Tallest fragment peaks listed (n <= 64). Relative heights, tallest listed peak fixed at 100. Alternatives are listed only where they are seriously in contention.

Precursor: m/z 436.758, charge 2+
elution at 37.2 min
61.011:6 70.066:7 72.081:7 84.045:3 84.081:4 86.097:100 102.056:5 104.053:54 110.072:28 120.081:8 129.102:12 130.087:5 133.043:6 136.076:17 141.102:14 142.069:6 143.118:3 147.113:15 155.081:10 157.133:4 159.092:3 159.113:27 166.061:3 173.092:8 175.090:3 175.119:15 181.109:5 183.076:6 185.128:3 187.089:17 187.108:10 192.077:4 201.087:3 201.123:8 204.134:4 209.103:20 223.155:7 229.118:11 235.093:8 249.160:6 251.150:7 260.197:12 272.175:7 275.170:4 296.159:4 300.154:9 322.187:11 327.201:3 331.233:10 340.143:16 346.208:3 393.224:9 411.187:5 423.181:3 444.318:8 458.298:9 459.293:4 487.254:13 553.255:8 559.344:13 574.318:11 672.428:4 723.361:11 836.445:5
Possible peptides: {"EALDLALK": "almost certain, 99%"}
Molecular formula: C39H69N9O13 | Theoretical neutral mass: 871.5015 Da | Intensity explained: 34% | Cleavages seen: 6 of 7 | Protein match: Inter-alpha-trypsin inhibitor heavy chain H4-like (PSYICH_LOCUS14615, A0A9P0D959) | Protein positions: 638-645
Fragment matches:
  84.05 Imm-E-H2O
  84.08 Imm-K-NH3
  86.10 Imm-L/I
  102.06 a1
  129.10 y1-H2O
  130.09 y1-NH3
  147.11 y1
  173.09 a2
  183.08 b2-H2O
  201.09 b2
  260.20 y2
  296.16 b3-H2O
  300.15 int. ALD
  331.23 y3
  411.19 b4-H2O
  444.32 y4
  559.34 y5
  672.43 y6
Apparently also in the isolation window: MMAHLGLC[Carbamidomethyl]AFR, 3+, precursor 436.21. Ions: y1 175.12, y2 322.19, y3 393.22, y4 553.26, y6 723.36, y7 836.45

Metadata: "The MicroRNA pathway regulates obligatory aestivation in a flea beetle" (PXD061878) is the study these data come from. Sample: Psylliodes chrysocephalus. Recorded for this sample: material: whole body, adult females (pool of 4). Digestion enzyme: trypsin. Acquisition details: instrument Q Exactive, fragmentation HCD.